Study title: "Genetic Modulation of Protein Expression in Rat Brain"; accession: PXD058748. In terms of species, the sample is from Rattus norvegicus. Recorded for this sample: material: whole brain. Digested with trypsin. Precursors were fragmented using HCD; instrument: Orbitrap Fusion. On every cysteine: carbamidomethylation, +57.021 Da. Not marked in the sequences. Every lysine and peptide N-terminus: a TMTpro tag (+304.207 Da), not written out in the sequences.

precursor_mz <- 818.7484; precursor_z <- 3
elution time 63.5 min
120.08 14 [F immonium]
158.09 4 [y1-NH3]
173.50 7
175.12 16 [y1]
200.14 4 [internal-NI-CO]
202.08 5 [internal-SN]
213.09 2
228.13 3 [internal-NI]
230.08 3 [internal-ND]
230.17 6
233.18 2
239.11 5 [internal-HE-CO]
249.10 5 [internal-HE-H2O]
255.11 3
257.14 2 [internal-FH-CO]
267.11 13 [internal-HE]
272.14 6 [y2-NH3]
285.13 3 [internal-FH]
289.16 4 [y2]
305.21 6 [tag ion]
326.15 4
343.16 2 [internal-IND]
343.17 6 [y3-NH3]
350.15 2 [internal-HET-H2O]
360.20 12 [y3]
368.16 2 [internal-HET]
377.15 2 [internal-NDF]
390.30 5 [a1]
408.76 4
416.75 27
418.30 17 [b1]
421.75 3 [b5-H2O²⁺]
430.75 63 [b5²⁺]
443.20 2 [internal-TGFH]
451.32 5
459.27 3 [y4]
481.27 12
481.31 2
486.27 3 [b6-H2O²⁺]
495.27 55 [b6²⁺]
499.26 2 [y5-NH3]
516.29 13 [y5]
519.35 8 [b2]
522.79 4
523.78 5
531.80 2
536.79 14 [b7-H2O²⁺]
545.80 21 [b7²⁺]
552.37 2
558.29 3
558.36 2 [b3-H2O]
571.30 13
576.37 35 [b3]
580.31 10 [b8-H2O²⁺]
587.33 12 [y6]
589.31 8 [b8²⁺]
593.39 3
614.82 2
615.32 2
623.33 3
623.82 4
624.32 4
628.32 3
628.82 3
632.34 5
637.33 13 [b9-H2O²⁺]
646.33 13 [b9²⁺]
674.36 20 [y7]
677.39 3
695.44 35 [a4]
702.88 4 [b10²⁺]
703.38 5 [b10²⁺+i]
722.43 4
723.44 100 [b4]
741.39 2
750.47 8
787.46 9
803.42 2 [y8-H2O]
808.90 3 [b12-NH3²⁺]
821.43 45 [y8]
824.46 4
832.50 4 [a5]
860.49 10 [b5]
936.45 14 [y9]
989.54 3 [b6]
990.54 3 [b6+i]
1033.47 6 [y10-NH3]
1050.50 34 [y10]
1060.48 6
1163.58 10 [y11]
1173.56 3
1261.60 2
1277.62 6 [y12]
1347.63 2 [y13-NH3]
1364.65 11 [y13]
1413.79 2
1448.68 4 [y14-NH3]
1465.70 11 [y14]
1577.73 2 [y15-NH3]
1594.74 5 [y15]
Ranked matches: {"LTGFHETSNINDFSAGVANR": 0.99}
Elemental formula: C100[13C]7H165N29[15N]2O35
Error: -1.1 ppm
Bonds covered: 19 of 19
Source protein: Glutamine synthetase (Glul, P09606)
Neutral mass: 2453.223 Da
Residues whose order the peaks leave open: none